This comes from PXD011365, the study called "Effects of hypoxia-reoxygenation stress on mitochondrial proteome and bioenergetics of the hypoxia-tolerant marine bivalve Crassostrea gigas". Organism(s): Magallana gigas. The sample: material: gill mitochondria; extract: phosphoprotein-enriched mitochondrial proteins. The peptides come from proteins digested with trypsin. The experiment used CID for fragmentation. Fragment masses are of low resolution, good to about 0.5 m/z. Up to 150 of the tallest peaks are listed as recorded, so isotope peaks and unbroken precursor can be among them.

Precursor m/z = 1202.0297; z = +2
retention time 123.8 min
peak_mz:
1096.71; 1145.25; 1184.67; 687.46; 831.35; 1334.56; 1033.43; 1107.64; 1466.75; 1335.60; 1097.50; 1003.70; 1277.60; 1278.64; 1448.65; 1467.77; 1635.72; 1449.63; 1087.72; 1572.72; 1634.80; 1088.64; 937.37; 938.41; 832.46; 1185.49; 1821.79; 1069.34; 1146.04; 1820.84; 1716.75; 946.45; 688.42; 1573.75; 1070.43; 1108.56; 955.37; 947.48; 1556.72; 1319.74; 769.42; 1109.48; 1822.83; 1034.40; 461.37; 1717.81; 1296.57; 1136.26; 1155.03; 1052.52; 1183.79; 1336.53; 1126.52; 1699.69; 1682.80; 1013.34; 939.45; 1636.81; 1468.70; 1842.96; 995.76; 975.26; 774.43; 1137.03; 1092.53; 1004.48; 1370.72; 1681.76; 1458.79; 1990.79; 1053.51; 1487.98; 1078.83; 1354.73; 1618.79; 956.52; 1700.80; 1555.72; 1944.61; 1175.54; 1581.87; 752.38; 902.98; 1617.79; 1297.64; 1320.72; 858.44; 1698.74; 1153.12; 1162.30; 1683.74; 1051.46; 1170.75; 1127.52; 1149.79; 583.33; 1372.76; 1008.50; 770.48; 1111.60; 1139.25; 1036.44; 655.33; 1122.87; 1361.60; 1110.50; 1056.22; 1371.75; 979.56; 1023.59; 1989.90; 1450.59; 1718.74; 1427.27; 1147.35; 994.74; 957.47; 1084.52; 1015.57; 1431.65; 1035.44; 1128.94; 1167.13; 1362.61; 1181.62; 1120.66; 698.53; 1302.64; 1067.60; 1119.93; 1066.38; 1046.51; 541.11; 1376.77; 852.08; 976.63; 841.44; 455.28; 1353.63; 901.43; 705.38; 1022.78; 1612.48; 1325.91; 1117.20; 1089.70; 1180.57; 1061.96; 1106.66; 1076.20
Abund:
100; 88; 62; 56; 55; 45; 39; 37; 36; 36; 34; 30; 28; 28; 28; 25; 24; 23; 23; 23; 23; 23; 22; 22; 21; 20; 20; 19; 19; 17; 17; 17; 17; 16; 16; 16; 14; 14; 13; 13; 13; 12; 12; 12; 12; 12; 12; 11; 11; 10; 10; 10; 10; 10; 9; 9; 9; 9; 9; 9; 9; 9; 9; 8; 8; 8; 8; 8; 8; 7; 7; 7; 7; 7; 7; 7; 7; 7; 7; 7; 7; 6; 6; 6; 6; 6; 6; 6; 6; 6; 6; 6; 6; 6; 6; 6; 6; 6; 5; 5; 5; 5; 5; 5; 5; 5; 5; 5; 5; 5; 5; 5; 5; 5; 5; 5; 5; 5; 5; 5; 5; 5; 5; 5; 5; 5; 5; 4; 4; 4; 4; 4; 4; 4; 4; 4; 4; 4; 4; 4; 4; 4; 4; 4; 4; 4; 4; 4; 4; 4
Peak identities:
ion	m/z
y3	461.37
y5	687.46
y6	774.43
y7	831.35
y8	946.45
y9	1033.43
y10	1180.57
y11	1277.60
y12	1334.56
y13	1448.65
y14	1634.80
y16	1820.84
y17(2+)	975.26
y18(2+)	1003.70
y19(2+)	1096.71
y20(2+)	1145.25
b4	455.28
b5	583.33
b7	769.42
b8	955.37
b9	1069.34
b10	1126.52
b12	1370.72
b14	1572.72
b16	1716.75
y13-NH3	1431.65
y14-NH3	1617.79
b7-NH3	752.38
b8-H2O	937.37
b9-H2O	1051.46
b9-NH3	1052.52
b12-NH3	1353.63
b14-NH3	1555.72
b16-H2O	1698.74
b16-NH3	1699.69
y5+i	688.42
b7+i	770.48
y7+i	832.46
b8+i	956.52
y9+i	1034.40
b9-NH3+i	1053.51
b9+i	1070.43
b10+i	1127.52
y11+i	1278.64
y12+i	1335.60
b12+i	1371.75
y13+i	1449.63
b14+i	1573.75
y14-NH3+i	1618.79
y14+i	1635.72
b16-NH3+i	1700.80
b16+i	1717.81
y16+i	1821.79
Suggested sequence: NPWGQGEWNGPFSDGSPEWQK
ID confidence: very high, 99%
Mods: none
Chemical formula: C109H143N29O34
Monoisotopic mass: 2402.0352 Da
Precursor mass error: +4.0 ppm
Explained intensity: 54%
Measured neutral mass: 2402.045 Da
Residues the ladder does not order: G6-E7, P17-E18, W19-K21